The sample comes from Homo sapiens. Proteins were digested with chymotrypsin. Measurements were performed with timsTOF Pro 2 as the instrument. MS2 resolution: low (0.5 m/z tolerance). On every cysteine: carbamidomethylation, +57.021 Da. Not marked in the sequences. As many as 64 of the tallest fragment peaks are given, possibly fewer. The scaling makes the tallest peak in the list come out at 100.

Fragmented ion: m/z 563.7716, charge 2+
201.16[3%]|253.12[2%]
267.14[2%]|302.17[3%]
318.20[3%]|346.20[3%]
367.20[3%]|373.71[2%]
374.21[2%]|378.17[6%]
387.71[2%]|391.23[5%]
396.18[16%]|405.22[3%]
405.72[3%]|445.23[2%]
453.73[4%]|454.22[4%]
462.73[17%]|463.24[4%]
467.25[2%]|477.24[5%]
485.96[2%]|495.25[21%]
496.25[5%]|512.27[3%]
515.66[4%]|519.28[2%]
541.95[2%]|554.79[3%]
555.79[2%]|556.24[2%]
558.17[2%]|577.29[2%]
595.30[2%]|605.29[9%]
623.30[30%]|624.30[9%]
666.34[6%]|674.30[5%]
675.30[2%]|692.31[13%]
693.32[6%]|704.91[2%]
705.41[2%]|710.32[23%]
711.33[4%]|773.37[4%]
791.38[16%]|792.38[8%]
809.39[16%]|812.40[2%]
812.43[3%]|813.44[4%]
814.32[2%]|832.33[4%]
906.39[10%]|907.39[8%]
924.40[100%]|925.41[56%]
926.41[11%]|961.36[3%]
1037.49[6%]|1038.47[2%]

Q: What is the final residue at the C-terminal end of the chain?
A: A = alanine.

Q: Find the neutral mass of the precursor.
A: 1125.529 Da, where the mass equals 2 times (m/z − 1.00728).

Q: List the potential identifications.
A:
1. EEHVQSVDIA - confident, 99%

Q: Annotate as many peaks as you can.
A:
mz,ion
318.20,y3
378.17,b3-H2O
396.18,b3
462.73,b8++
467.25,a4
477.24,b4-H2O
495.25,b4
496.25,b4 M+1
554.79,prec-H2O++
595.30,a5
605.29,b5-H2O
623.30,b5
624.30,b5 M+1
692.31,b6-H2O
710.32,b6
711.33,b6 M+1
791.38,b7-H2O
809.39,b7
906.39,b8-H2O
924.40,b8
925.41,b8 M+1
1037.49,b9
1038.47,b9 M+1

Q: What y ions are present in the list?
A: y3.